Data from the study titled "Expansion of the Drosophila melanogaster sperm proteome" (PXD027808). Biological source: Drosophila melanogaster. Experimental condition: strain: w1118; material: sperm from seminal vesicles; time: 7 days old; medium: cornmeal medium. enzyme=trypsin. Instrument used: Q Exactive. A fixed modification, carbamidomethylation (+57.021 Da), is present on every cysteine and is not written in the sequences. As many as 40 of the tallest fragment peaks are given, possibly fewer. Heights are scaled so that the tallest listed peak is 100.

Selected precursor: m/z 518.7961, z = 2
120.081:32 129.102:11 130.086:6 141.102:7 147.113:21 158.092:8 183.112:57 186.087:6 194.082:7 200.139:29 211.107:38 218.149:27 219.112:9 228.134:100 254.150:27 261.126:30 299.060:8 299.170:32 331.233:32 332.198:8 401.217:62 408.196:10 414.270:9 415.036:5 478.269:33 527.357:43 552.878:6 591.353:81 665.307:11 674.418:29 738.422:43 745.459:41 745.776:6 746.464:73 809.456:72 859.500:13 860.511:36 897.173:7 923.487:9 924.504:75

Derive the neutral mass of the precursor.
1035.578 Da [(m/z − 1.00728) × 2].

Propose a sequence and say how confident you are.
LNAFLM[Oxidation]IAK 99%

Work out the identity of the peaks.
b2 = 228.134; y5 = 591.353; y7 = 809.456; y6 = 738.422; y5-CH4SO = 527.357; y7-CH4SO = 745.459; b2-NH3 = 211.107; y4 = 478.269; b3 = 299.170; y3 = 331.233; immonium F = 120.081; internal-LM[Oxidation] = 261.126; y6-CH4SO = 674.418; a2 = 200.139; y2 = 218.149; y1 = 147.113; y8-CH4SO = 859.500; y1-H2O = 129.102; internal-FLM[Oxidation] = 408.196; y4-CH4SO = 414.270; internal-AF = 219.112; internal-AFL = 332.198; internal-NA-CO = 158.092; internal-NA = 186.087; y1-NH3 = 130.086

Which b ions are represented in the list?
b2 and b3.

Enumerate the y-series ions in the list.
y1, y2, y3, y4, y5, y6 and y7.